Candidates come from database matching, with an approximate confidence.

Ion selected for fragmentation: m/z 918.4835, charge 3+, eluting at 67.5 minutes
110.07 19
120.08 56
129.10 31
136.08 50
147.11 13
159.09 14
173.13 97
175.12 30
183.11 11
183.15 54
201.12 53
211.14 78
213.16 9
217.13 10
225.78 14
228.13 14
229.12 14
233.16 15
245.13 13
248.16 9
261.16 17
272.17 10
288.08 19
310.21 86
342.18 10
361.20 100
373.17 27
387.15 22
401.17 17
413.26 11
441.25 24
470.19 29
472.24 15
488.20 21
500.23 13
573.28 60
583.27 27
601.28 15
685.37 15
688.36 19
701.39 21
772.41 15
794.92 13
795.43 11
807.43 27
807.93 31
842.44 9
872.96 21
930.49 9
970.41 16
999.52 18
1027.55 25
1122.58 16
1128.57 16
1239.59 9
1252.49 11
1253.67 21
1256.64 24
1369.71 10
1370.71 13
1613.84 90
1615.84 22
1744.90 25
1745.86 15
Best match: TVGDDIVPLVMPFIQENIAKPDWR
Conf.: almost certain, 99%
PTMs: none | Precursor mass error: +1.0 ppm | Backbone bonds with an ion: 16 of 23 | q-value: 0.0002
Identified fragments: 361.20 (y2), 173.13 (a2), 1613.84 (y13), 310.21 (IVP internal), 211.14 (PL internal), 573.28 (y4), 120.08 (imm. F), 183.15 (PL-28 internal), 201.12 (b2), 175.12 (y1), 470.19 (b5-18), 373.17 (b4), 583.27 (b6-18), 807.43 (y13^2+), 1027.55 (y17^2+), 1744.90 (y14), 1256.64 (y10), 441.25 (PLVM internal), 387.15 (VGDD internal), 872.96 (y14^2+), 488.20 (b5), 701.39 (y5), 288.08 (GDD internal), 999.52 (y8), 401.17 (GDDI internal), 261.16 (FI internal), 1122.58 (b11-18), 1128.57 (y9), 233.16 (FI-28 internal), 772.41 (y6), 601.28 (b6), 685.37 (y11^2+), 228.13 (NI internal), 159.09 (imm. W), 229.12 (DI internal), 1370.71 (y11 M+1), 245.13 (PF internal), 183.11 (b2-18), 1369.71 (y11), 217.13 (PF-28 internal), 342.18 (y5-18^2+), 213.16 (IV internal), 1239.59 (y10-17)

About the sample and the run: Digestion protease: trypsin. MS2 fragmentation method: HCD.